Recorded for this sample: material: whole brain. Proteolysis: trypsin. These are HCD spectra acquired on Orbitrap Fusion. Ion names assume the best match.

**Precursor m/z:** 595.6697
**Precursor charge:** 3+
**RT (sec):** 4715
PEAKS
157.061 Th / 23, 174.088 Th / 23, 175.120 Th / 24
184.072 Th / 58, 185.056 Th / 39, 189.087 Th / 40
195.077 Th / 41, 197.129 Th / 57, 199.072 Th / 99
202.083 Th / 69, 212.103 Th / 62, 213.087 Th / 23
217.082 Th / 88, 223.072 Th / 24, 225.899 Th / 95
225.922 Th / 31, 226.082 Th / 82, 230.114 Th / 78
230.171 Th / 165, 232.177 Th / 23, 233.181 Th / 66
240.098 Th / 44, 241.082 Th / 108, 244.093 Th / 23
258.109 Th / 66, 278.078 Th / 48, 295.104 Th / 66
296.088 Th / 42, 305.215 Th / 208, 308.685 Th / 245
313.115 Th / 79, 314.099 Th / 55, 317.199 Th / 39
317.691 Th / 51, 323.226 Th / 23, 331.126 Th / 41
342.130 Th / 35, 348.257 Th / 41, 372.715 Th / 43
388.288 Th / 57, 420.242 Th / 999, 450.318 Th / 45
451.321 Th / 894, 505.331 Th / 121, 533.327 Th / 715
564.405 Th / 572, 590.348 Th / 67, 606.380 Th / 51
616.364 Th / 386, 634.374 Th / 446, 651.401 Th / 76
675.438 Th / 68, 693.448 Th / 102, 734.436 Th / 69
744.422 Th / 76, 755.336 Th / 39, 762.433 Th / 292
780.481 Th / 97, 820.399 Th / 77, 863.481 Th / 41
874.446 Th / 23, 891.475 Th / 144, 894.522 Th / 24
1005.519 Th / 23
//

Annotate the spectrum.
451.321 is y1 +K[+304.2071]; 564.405 is y2 +L; 693.448 is y3 +E; 780.481 is y4 +S; 894.522 is y5 +N; 420.242 is b1 +[+304.2071]-D; 533.327 is b2 +I; 634.374 is b3 +T; 762.433 is b4 +Q; 891.475 is b5 +E; 1005.519 is b6 +N; 675.438 is y3-18; 616.364 is b3-18; 744.422 is b4-18; 874.446 is b5-17; 505.331 is a2; 606.380 is a3; 734.436 is a4; 863.481 is a5; 174.088 is int. NS-28; 184.072 is int. NS-18; 189.087 is int. SE-28; 199.072 is int. SE-18; 202.083 is int. NS; 212.103 is int. TQ-18; 217.082 is int. SE; 226.082 is int. EN-18; 230.114 is int. TQ; 240.098 is int. QE-18; 244.093 is int. EN; 258.109 is int. QE; 313.115 is int. ENS-18; 331.126 is int. ENS; 305.215 is tag ion

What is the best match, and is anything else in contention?
1) [+304.2071]-DITQENSELK[+304.2071] | confident

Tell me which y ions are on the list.
y1, y2, y3, y4 and y5.

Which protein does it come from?
Transmembrane anterior posterior transformation 1 (Tapt1, A0A8I6A632), residues 698 to 707; the same sequence is also encoded elsewhere (other genes: 1).